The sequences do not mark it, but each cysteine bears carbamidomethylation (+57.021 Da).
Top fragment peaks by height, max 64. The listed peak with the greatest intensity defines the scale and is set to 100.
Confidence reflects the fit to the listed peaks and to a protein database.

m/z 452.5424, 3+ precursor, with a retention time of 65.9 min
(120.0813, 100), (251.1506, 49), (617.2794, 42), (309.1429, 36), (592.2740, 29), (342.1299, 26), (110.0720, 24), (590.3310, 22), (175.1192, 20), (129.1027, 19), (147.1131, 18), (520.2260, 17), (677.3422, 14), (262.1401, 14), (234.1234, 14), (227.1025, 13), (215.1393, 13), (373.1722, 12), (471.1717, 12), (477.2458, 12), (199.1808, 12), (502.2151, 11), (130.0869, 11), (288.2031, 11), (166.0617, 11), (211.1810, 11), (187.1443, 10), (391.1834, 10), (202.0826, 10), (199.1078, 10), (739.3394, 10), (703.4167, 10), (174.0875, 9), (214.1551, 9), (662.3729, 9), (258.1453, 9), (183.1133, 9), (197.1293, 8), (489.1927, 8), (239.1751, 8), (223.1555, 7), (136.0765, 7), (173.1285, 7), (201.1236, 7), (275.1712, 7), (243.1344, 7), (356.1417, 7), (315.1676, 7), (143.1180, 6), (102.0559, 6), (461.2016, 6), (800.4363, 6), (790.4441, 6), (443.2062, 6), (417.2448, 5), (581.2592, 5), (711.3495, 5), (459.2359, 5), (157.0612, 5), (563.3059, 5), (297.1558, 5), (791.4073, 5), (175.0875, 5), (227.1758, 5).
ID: LHPEDFPEEDK
Estimated confidence: 99%
Modifications: none | Elemental formula: C60H86N14O22 | Calculated monoisotopic mass: 1354.6041 Da | Precursor error: +0.9 ppm | Matched intensity: 59% | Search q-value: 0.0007 | Source protein: NADH dehydrogenase [ubiquinone] 1 subunit C2 (NDUFC2, O95298) | Neutral mass: 1354.605 Da
Explained peaks: immonium E 102.0559; immonium H 110.0720; immonium F 120.0813; y1-H2O 129.1027; y1-NH3 130.0869; y1 147.1131; internal-PE-CO 199.1078; a2 223.1555; internal-PE 227.1025; b2 251.1506; y2 262.1401; y5++ 309.1429; internal-PED 342.1299; y3-H2O 373.1722; y3 391.1834; b4-H2O 459.2359; internal-PEED 471.1717; b4 477.2458; y4-H2O 502.2151; y4 520.2260; b5 592.2740; y5 617.2794; a6 711.3495; b6 739.3394

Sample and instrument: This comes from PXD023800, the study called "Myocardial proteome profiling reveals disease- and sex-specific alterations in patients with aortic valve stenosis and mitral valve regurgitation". Source organism: Homo sapiens. Experimental condition: run type: pooled QC; method: Q Exactive HF-X, label-free data-dependent acquisition, unfractionated. Digestion: trypsin. Frag. method: HCD.